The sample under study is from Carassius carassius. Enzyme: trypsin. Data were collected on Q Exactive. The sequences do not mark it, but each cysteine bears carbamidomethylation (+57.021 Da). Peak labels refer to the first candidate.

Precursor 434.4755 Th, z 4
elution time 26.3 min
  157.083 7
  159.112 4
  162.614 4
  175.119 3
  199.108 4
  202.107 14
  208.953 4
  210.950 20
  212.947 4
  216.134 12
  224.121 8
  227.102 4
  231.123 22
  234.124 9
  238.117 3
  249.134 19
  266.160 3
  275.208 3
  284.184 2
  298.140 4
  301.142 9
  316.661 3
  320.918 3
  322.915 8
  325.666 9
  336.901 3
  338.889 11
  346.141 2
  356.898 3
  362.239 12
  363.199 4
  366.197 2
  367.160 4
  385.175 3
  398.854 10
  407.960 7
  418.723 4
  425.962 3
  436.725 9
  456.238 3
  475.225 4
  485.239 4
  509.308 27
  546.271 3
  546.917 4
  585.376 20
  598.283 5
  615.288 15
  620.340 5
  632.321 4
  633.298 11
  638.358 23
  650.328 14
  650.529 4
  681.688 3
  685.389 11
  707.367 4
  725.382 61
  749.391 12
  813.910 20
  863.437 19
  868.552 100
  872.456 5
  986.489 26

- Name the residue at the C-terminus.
  Residue: lysine (K).

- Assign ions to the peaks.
  275.208: y2 +KK; 362.239: y3 +S; 509.308: y4 +F; 638.358: y5 +E; 725.382: y6 +S; 363.199: y6 2+; 872.456: y7 +F; 436.725: y7 2+; 986.489: y8 +N; 266.160: b2 +KH; 650.328: b6; 325.666: b6 2+; 749.391: b7 +V; 863.437: b8 +N; 620.340: y5-H2O; 707.367: y6-H2O; 485.239: y8-NH3 2+; 249.134: b2-NH3; 475.225: b4-NH3; 238.117: b4-NH3 2+; 546.271: b5-NH3; 632.321: b6-H2O; 633.298: b6-NH3; 316.661: b6-H2O 2+; 366.197: b7-H2O 2+; 199.108: int. PE-CO; 216.134: int. SK; 227.102: int. PE; 298.140: int. PEA; 385.175: int. PEAS; 598.283: int. PEASVN

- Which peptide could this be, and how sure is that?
  KHPEASVNFSEFSKK
How sure: 99%

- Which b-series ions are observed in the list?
  b2, b6, b7 and b8.